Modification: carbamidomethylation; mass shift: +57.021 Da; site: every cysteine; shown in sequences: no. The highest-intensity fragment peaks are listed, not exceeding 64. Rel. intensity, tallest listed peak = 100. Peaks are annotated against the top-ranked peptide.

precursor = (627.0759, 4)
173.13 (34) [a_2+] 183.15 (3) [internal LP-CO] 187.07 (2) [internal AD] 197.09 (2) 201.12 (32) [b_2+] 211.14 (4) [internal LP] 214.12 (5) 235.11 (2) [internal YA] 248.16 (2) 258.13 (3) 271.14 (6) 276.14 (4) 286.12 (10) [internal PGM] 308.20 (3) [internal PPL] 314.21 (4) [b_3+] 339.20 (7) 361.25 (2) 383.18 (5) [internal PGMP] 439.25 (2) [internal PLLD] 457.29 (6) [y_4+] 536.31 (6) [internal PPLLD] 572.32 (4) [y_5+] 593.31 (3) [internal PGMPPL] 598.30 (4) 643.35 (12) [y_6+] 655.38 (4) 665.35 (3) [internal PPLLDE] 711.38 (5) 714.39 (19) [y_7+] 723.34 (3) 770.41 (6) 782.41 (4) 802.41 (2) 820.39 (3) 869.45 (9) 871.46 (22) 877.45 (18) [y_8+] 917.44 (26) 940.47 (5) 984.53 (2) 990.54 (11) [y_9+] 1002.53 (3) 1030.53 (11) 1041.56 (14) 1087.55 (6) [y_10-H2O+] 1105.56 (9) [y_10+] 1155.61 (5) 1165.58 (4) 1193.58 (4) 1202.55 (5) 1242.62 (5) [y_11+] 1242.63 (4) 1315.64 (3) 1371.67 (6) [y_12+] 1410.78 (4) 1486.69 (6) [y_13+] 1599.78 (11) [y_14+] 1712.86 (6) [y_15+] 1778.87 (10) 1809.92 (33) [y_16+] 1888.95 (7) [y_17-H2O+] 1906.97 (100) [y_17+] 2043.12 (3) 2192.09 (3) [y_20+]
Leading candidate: SLLPGMPPLLDEHDLYAADRPGK (confidence 0.99)
Monoisotopic mass: 2504.2733 Da; Mass error: +0.5 ppm; Matched intensity: 65%; Backbone bonds with an ion: 16 of 22; Organism: Streptomyces rimosus

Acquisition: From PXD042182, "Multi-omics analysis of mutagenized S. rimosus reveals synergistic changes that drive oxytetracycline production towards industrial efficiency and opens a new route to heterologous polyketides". Species of origin: Streptomyces rimosus subsp. rimosus. Sample conditions: material: cells. Digestion was done with trypsin. The data come from Q Exactive HF. Fragment peaks have been charge-reduced to 1+ wherever their charge could be determined.